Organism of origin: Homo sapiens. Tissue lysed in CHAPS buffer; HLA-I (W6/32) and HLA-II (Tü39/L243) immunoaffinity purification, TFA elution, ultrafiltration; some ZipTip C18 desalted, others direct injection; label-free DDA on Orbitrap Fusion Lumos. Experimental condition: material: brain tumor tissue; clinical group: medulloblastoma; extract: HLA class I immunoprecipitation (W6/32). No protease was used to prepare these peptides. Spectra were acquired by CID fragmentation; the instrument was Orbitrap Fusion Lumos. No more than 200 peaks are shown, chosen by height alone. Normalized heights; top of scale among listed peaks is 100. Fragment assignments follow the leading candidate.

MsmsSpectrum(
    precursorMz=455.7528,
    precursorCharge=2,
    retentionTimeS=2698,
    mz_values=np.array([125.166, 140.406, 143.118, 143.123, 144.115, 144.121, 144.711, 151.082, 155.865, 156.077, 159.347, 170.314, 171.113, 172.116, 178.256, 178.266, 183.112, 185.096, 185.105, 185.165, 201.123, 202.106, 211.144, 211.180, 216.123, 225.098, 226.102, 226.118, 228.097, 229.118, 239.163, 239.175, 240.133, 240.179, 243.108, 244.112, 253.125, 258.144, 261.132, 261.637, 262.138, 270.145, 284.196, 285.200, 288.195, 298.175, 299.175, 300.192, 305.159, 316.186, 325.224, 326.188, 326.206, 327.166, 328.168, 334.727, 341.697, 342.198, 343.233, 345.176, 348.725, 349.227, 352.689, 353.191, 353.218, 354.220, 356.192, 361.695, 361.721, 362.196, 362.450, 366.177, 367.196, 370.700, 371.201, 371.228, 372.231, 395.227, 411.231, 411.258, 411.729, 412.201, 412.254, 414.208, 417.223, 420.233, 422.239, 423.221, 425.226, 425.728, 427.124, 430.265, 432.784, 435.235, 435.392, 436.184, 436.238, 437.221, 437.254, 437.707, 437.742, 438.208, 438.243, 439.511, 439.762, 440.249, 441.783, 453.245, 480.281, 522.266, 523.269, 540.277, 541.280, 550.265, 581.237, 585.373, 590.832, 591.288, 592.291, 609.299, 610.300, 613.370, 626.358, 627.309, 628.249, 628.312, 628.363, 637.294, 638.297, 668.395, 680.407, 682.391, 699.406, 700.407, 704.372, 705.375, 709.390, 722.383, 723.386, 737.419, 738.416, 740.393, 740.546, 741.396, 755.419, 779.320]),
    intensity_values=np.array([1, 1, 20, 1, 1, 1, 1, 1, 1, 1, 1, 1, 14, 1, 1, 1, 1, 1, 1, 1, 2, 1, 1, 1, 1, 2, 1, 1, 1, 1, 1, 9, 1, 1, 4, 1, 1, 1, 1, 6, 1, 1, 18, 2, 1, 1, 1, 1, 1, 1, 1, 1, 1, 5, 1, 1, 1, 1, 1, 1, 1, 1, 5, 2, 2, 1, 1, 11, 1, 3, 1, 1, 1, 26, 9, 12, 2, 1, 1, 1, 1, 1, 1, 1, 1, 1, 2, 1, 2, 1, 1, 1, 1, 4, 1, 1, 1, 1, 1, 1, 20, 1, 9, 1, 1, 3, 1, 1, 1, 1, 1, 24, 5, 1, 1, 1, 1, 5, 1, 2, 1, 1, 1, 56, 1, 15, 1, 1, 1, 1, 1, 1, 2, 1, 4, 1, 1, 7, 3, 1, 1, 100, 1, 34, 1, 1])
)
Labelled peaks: 143.118 = a2, 144.121 = a2 M+1, 156.077 = y1, 171.113 = b2, 172.116 = b2 M+1, 183.112 = internal LS-H2O, 201.123 = internal LS, 211.144 = internal PL, 225.098 = y2-H2O, 226.102 = y2-H2O M+1, 243.108 = y2, 244.112 = y2 M+1, 261.637 = y5-H2O^2+, 262.138 = y5-H2O^2+ M+1, 284.196 = b3, 285.200 = b3 M+1, 298.175 = internal SPL, 299.175 = internal SPL M+1, 300.192 = internal VLS, 343.233 = a4, 353.218 = b4-H2O, 354.220 = b4-H2O M+1, 356.192 = y3, 361.695 = y7-H2O^2+, 362.196 = y7-H2O^2+ M+1, 370.700 = y7^2+, 371.201 = y7^2+ M+1, 371.228 = b4, 372.231 = b4 M+1, 411.231 = y8-H2O^2+, 411.729 = y8-H2O^2+ M+1, 420.233 = y8^2+, 435.235 = y4-H2O, 436.238 = y4-H2O M+1, 440.249 = b5-H2O, 453.245 = y4, 522.266 = y5-H2O, 523.269 = y5-H2O M+1, 540.277 = y5, 541.280 = y5 M+1, 609.299 = y6-H2O, 610.300 = y6-H2O M+1, 627.309 = y6, 628.312 = y6 M+1, 668.395 = b7, 722.383 = y7-H2O, 723.386 = y7-H2O M+1, 737.419 = b8-H2O, 738.416 = b8-H2O M+1, 740.393 = y7, 741.396 = y7 M+1
Proposed peptide: AVLSSPLSH 99%
Molecular formula: C40H67N11O13
Explained intensity: 81%
Source protein: von Willebrand factor (VWF, P04275)
Protein positions: 751-759
Organism: Homo sapiens